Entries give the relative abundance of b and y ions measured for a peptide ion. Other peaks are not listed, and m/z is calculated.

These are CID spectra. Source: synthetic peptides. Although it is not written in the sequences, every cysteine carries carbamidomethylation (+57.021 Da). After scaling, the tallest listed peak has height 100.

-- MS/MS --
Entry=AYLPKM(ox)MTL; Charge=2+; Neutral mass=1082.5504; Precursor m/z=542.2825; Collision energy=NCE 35
	736.373=100 y6+
	425.232=47 y7++
	235.108=33 b2+
	348.192=32 b3+
	476.735=19 b8++
	849.457=18 y7+
	368.690=5 y6++
	851.415=5 b7+
	952.463=5 b8+
	506.764=3 y8++
	233.150=2 y2+
	445.245=2 b4+
	511.225=2 y4+
	639.320=1 y5+

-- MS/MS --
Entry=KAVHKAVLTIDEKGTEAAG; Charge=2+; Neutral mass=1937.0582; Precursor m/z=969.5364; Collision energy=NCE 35
	932.020=100 b18++
	896.502=54 b17++
	860.983=41 b16++
	1176.710=40 b11+
	762.363=29 y8+
	847.551=23 b8+
	734.467=21 b7+
	877.390=21 y9+
	1061.683=20 b10+
	1091.521=19 y11+
	1204.606=19 y12+
	1374.711=16 y14+
	905.489=15 y18++
	948.599=15 b9+
	564.362=11 b5+
	820.436=11 y16++
	1303.674=11 y13+
	1305.753=11 b12+
	436.267=10 b4+
	869.970=9 y17++
	1433.848=9 b13+
	796.462=8 b15++
	633.320=7 y7+
	990.474=7 y10+
	635.399=6 b6+
	1502.806=4 y15+
	653.380=3 b12++
	717.427=3 b13++
	751.907=2 y15++
	745.938=1 b14++
	1639.865=1 y16+

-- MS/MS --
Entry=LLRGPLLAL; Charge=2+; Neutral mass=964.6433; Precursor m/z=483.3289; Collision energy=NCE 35
	417.782=100 b8++
	763.519=60 b7+
	203.139=26 y2+
	834.556=18 b8+
	650.435=17 b6+
	382.263=14 b7++
	739.482=7 y7+
	316.223=5 y3+
	383.277=5 b3+
	426.787=3 y8++
	583.381=3 y6+
	227.175=2 b2+
	325.721=2 b6++
	440.298=2 b4+
	852.567=2 y8+
	537.351=1 b5+

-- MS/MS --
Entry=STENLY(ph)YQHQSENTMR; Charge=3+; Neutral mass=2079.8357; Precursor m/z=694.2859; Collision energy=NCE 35
	768.800=100 y11++
	882.364=55 y13++
	946.885=47 y14++
	825.343=27 y12++
	647.286=26 y10++
	545.257=12 b5+
	501.725=7 y8++
	1002.442=7 y8+
	650.293=6 y5+
	837.825=6 b13++
	565.754=4 y9++
	672.766=4 b10++
	737.325=4 y6+
	432.173=3 b4+
	521.250=3 y4+
	788.286=3 b6+
	433.195=2 y7++
	865.383=2 y7+
	888.349=2 b14++
	407.207=1 y3+
	608.737=1 b9++
	716.282=1 b11++
	780.804=1 b12++
	951.350=1 b7+